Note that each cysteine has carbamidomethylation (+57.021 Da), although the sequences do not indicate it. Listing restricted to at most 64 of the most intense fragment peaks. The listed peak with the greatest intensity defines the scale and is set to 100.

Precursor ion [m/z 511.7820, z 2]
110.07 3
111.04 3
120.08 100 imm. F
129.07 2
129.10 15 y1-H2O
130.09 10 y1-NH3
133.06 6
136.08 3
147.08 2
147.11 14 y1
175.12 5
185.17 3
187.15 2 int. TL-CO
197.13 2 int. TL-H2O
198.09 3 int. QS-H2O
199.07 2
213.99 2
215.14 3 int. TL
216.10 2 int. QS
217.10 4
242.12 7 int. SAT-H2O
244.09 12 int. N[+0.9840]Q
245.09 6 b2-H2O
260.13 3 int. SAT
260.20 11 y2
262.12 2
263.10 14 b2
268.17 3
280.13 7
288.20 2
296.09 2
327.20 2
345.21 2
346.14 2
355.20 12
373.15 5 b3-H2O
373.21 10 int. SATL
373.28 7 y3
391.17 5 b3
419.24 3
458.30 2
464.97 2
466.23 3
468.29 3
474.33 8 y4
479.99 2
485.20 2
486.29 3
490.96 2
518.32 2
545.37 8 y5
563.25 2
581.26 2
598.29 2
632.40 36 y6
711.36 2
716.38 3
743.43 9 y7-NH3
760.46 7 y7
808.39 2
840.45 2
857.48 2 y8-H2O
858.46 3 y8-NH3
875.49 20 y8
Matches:
* FN[+0.9840]QSATLIK [99%]
Modifications: deamidation on N2; Calculated mass: 1021.5444 Da; Share of listed intensity explained: 75%; Cleavages seen: 8 of 8; Taxon: Homo sapiens; Measured neutral mass: 1021.549 Da

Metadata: In terms of species, the sample is from Homo sapiens. Digestion was done with trypsin. Fragmented by HCD.